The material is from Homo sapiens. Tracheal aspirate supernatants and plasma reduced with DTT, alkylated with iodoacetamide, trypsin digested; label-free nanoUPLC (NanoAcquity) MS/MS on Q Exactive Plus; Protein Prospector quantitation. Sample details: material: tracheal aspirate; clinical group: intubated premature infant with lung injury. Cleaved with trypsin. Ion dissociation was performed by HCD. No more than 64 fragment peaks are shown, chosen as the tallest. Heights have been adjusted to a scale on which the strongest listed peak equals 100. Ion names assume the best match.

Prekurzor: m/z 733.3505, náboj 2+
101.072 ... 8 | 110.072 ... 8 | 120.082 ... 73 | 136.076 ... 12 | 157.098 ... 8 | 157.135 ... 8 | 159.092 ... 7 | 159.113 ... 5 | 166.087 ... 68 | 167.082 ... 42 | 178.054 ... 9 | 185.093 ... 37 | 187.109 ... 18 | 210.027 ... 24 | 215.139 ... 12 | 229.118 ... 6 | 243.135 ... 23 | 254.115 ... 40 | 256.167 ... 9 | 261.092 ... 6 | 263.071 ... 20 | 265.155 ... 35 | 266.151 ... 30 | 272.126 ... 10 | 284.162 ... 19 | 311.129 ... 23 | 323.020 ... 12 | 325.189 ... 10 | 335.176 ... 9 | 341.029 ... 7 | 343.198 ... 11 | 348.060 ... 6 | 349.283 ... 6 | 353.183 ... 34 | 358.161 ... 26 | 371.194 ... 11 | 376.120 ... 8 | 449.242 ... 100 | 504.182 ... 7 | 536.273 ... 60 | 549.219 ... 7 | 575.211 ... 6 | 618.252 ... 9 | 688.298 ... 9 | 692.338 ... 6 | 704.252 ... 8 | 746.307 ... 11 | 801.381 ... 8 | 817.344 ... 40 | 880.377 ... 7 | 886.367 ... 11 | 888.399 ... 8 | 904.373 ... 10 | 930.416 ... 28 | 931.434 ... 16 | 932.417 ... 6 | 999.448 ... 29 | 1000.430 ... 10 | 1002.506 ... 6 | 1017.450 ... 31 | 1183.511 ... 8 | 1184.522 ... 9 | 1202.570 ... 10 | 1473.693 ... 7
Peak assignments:
166.087 → y1
265.155 → y2
449.242 → y4
536.273 → y5
243.135 → b2
358.161 → b3
618.252 → b5
746.307 → b6
817.344 → b7
930.416 → b8
1017.450 → b9
999.448 → b9-H2O
1000.430 → b9-NH3
1184.522 → b11-NH3
215.139 → a2
157.098 → internal SP-CO
159.113 → internal SV-CO
167.082 → internal SP-H2O
185.093 → internal SP
187.109 → internal SV
254.115 → internal SPS-H2O
261.092 → internal ME
266.151 → internal PSV-H2O
272.126 → internal SPS
284.162 → internal PSV
371.194 → internal SPSV
376.120 → internal EDM
101.072 → immonium Q
120.082 → immonium F
ID: LEDMEQALSPSVF
ID confidence: very high, 99%
Other contenders: none
Mods: none | Calculated monoisotopic mass: 1464.6806 Da | Error: +4.0 ppm | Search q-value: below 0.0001 | Taxon: Homo sapiens | Termini: one end was not made by the enzyme | Stretches of unproven order: L1-E2, M4-E5, P10-S11